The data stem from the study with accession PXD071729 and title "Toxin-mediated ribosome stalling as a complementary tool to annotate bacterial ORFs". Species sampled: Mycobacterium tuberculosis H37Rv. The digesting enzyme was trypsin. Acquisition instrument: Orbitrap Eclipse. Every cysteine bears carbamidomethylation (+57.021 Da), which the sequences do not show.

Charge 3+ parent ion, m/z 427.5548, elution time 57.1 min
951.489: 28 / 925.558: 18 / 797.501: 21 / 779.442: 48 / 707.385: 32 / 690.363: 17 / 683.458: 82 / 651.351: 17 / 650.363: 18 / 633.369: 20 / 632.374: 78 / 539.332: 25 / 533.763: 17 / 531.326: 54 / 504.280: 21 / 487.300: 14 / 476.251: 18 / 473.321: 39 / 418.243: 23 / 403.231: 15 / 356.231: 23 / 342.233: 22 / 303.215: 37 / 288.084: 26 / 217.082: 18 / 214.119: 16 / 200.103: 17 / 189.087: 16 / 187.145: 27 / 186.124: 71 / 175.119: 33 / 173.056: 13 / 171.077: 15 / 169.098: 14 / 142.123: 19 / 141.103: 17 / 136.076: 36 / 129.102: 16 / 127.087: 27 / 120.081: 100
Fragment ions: no ion series assigned
Best hit: no confident match
Neutral mass: 1279.643 Da